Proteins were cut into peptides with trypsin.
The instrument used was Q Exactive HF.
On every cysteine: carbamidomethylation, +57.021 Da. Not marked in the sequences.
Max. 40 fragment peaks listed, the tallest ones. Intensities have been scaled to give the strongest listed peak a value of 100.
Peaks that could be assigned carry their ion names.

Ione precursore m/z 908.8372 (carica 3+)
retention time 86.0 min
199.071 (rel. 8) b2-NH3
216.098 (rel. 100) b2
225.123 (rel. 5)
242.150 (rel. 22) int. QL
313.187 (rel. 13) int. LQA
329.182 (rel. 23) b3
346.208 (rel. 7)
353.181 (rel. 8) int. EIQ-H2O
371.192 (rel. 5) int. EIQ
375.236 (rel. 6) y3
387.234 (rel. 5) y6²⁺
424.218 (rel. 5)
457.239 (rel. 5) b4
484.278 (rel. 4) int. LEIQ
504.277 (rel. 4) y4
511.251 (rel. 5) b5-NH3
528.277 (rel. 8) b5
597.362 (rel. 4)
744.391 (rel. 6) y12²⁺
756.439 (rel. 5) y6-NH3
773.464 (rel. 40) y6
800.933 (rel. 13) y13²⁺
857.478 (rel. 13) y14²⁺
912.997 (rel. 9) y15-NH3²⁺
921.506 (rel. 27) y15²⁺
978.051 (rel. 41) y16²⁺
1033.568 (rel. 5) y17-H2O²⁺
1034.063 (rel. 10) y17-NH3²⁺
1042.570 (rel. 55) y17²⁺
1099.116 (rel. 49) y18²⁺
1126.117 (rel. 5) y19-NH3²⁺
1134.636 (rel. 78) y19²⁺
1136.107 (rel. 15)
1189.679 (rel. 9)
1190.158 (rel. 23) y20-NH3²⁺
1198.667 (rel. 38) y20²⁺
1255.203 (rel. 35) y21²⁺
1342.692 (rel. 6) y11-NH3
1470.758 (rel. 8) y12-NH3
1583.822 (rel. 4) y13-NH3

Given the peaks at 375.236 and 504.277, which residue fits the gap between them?
With a residue mass of 129.043, glutamate (E) matches the gap of 129.041.

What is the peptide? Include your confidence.
SQLQALEIQLLQQELTDLREVTR - 99%

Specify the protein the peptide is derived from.
Uncharacterized protein (DPMN_104996, A0A9D4K1J1), residues 8 to 30.